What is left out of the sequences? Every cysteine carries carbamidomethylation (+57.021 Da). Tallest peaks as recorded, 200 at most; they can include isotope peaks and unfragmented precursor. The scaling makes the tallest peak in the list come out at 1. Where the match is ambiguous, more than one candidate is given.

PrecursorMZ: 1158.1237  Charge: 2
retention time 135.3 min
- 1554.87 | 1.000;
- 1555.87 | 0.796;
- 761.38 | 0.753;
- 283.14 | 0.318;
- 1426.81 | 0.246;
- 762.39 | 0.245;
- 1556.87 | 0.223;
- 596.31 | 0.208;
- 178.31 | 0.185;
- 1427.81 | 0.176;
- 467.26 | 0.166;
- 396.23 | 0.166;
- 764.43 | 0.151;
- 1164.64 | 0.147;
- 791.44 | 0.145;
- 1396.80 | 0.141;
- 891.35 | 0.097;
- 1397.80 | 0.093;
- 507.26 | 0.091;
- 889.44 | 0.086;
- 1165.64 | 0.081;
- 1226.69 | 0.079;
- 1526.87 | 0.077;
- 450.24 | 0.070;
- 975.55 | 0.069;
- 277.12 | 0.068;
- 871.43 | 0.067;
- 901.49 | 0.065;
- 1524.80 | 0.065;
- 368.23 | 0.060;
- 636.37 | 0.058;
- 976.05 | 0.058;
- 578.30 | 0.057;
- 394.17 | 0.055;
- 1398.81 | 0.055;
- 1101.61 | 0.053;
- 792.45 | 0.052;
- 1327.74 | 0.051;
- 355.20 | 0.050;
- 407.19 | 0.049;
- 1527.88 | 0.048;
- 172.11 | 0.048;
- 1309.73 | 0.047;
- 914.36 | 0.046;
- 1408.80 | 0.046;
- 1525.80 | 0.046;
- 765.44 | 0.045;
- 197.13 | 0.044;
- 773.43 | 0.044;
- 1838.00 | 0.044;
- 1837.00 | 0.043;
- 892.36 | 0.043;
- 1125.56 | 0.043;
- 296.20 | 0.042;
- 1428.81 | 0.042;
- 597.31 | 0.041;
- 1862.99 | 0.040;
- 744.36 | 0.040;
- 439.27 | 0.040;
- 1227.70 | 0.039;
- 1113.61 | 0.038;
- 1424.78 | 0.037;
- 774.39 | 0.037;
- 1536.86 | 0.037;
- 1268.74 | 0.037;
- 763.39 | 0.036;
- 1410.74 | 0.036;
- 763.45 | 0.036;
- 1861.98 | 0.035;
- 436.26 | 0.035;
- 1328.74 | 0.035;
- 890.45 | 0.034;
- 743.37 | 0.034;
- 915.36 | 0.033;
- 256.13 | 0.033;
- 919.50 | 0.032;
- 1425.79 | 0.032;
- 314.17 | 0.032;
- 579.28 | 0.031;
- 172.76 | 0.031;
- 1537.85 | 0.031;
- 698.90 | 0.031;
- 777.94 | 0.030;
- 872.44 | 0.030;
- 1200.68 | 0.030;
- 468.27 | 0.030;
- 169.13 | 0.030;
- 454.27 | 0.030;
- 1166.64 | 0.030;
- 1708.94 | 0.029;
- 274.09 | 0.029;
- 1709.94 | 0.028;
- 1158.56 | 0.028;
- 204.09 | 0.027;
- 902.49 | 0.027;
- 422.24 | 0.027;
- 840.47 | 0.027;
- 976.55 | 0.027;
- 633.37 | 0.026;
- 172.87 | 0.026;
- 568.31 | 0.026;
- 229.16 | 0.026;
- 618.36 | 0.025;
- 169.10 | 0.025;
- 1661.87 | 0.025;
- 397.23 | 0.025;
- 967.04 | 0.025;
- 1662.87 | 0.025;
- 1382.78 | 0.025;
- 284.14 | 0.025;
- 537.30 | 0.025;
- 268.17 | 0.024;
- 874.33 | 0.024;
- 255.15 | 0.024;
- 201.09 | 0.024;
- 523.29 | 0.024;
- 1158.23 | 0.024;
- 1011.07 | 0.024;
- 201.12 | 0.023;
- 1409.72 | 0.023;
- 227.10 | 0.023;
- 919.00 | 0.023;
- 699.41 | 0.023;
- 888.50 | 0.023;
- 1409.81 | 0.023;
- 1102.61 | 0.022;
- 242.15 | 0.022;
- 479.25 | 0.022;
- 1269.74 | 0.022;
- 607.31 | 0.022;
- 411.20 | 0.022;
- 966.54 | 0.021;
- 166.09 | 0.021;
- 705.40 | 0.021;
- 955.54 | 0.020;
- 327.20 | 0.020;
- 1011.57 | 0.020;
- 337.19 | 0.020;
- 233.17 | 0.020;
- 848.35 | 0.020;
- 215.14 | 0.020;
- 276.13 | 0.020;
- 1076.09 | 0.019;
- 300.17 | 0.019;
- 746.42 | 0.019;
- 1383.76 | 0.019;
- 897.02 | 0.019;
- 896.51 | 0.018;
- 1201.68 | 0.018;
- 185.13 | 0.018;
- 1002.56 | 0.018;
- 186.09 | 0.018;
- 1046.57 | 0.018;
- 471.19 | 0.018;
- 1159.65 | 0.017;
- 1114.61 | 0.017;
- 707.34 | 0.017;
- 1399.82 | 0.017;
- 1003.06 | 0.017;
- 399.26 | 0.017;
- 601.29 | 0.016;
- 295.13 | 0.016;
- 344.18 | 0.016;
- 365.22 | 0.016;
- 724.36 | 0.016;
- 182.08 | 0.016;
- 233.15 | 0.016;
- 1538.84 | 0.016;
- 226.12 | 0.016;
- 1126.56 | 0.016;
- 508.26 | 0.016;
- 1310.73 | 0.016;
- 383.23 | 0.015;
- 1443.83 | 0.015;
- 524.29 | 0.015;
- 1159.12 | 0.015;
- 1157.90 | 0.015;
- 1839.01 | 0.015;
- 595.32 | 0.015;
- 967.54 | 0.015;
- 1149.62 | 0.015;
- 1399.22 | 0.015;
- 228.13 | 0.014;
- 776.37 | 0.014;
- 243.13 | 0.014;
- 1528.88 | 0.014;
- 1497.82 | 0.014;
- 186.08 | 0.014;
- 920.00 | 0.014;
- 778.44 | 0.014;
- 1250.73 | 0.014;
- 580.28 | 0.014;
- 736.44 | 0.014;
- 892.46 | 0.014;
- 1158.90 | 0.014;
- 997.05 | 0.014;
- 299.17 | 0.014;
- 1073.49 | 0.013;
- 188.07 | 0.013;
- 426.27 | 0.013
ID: SAPVVSIHPPQLTVQPGQLAEF
Estimated probability: 0.99
Other possibilities: none found
Formula: C106H167N27O31 | Monoisotopic mass: 2314.2321 Da | Precursor mass error: +0.3 ppm | Explained intensity: 69% | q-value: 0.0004 | Source protein: Basement membrane-specific heparan sulfate proteoglycan core protein (HSPG2, P98160) | Residues whose order the peaks leave open: S1-P3, S6-I7, P10-Q11, P16-G17
Assigned peaks:
y1: 166.09
int. AP: 169.10
int. PV-CO: 169.13
int. LA: 185.13
int. GQ: 186.09
int. PV: 197.13
int. AE: 201.09
int. SI: 201.12
int. LT: 215.14
int. PQ: 226.12
a3: 228.13
int. QL: 242.15
b3: 256.13
int. APV: 268.17
y2-H2O: 277.12
int. QPG: 283.14
int. QPG iso1: 284.14
y2: 295.13
int. PVV: 296.20
int. GQL: 299.17
int. LAE: 314.17
a4: 327.20
b4-H2O: 337.19
b4: 355.20
int. PVVS: 383.23
int. PGQL: 396.23
int. PGQL iso1: 397.23
int. VVSI: 399.26
int. QPGQ: 411.20
a5: 426.27
b5-H2O: 436.26
b5: 454.27
int. PGQLA: 467.26
int. PGQLA iso1: 468.27
y4: 479.25
b6-H2O: 523.29
int. PPQLT: 537.30
int. PGQLAE: 596.31
int. PGQLAE iso1: 597.31
y5: 607.31
int. PVVSIH: 633.37
b7-H2O: 636.37
y7-H2O: 743.37
y7-NH3: 744.36
y7: 761.38
y7 iso1: 762.39
y7 iso2: 763.39
a8: 763.45
b8-H2O: 773.43
b15^2: 777.94
b15^2 iso1: 778.44
b8: 791.44
b8 iso1: 792.45
y8-H2O: 871.43
y8-H2O iso1: 872.44
b9: 888.50
y8: 889.44
y8 iso1: 890.45
b18^2: 919.00
b18^2 iso1: 919.50
b18^2 iso2: 920.00
b19-H2O^2: 966.54
b19-H2O^2 iso1: 967.04
b19-H2O^2 iso2: 967.54
b19^2: 975.55
b19^2 iso1: 976.05
b19^2 iso2: 976.55
b20^2: 1011.07
b20^2 iso1: 1011.57
b11: 1113.61
b11 iso1: 1114.61
precursor-NH3^2: 1149.62
b12: 1226.69
b12 iso1: 1227.70
b13-H2O: 1309.73
b13-H2O iso1: 1310.73
b13: 1327.74
b13 iso1: 1328.74
a14: 1398.81
a14 iso1: 1399.82
b14-H2O: 1408.80
b14-H2O iso1: 1409.81
y13-NH3: 1410.74
b14: 1426.81
b14 iso1: 1427.81
b14 iso2: 1428.81
a15: 1526.87
a15 iso1: 1527.88
a15 iso2: 1528.88
b15-H2O: 1536.86
b15-H2O iso1: 1537.85
b15: 1554.87
b15 iso1: 1555.87
b15 iso2: 1556.87
y15: 1661.87
y15 iso1: 1662.87
b17: 1708.94
b17 iso1: 1709.94
b18: 1837.00
b18 iso1: 1838.00
b18 iso2: 1839.01
y17: 1861.98
y17 iso1: 1862.99

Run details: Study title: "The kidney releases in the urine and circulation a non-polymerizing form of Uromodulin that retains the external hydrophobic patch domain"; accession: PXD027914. Sample origin: Homo sapiens. The sample: method: Orbitrap Fusion Lumos, chymotrypsin digest, EThcD. Digestion: chymotrypsin. Ion dissociation was performed by HCD.